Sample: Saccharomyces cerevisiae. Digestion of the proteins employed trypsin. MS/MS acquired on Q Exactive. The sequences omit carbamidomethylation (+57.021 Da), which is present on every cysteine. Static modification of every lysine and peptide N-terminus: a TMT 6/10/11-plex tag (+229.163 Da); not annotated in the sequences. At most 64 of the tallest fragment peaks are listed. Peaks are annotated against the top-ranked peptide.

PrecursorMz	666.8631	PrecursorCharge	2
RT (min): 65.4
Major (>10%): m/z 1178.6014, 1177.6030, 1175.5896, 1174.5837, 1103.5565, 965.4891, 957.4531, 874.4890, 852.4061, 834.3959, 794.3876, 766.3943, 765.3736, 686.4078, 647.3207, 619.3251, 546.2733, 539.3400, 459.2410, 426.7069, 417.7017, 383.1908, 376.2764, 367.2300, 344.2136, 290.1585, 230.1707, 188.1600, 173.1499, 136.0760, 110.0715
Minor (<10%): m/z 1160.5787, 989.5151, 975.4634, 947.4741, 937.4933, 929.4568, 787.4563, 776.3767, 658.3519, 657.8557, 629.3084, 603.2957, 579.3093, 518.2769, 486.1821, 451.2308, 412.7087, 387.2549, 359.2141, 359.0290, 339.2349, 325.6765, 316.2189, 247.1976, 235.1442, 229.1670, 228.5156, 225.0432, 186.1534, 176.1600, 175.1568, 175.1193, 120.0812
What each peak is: 376.2764 is y1, 539.3400 is y2, 686.4078 is y3, 787.4563 is y4, 874.4890 is y5, 989.5151 is y6, 344.2136 is b1, 459.2410 is b2, 546.2733 is b3, 647.3207 is b4, 794.3876 is b5, 957.4531 is b6, 629.3084 is b4-H2O, 776.3767 is b5-H2O, 316.2189 is a1, 518.2769 is a3, 619.3251 is a4, 766.3943 is a5, 929.4568 is a6, 657.8557 is p-H2O(2+), 658.3519 is p-NH3(2+), 120.0812 is Imm-F, 136.0760 is Imm-Y, 230.1707 is tag ion
Interpretation: NDSTFYK - high, 99%
Chemical formula: C55[13C]8H95N11[15N]2O18; Theoretical neutral mass: 1331.7127 Da; Share of listed intensity explained: 52%; Bond coverage: 6 of 6; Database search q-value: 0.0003; Protein's organism: Saccharomyces cerevisiae; Measured neutral mass: 1331.712 Da; Stretches of unproven order: none